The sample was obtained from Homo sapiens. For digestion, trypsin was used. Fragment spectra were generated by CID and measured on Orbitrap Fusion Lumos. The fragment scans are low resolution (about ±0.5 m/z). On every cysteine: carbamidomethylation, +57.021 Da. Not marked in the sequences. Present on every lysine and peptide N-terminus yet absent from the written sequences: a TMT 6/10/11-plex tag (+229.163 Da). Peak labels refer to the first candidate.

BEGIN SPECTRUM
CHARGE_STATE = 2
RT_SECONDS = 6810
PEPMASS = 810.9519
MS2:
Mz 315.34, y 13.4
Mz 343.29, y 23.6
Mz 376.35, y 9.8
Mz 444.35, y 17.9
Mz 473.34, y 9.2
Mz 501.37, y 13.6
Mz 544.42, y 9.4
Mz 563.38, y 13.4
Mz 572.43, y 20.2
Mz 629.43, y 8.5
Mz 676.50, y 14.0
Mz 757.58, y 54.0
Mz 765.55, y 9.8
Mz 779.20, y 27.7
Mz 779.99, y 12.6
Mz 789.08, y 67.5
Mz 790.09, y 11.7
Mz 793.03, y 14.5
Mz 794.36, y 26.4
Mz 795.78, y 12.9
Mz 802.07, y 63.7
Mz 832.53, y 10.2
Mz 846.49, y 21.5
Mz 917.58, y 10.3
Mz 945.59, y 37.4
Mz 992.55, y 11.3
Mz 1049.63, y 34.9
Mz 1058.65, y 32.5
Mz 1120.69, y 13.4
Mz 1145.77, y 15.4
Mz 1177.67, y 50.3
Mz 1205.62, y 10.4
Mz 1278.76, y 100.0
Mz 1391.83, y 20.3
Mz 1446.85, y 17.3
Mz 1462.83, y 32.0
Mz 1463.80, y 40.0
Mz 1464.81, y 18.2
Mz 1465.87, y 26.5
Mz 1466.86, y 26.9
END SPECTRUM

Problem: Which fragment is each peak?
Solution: 563.38 -> y5, 676.50 -> y6, 832.53 -> y8, 992.55 -> y9, 1049.63 -> y10, 1120.69 -> y11, 1177.67 -> y12, 1278.76 -> y13, 343.29 -> b1, 444.35 -> b2, 501.37 -> b3, 572.43 -> b4, 629.43 -> b5, 846.49 -> b7, 945.59 -> b8, 1058.65 -> b9, 1145.77 -> b10, 1446.85 -> b13, 315.34 -> a1, 473.34 -> a3, 544.42 -> a4, 917.58 -> a8, 802.07 -> prec-H2O^2

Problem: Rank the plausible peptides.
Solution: LTGAGCGVLSSTLR - 99%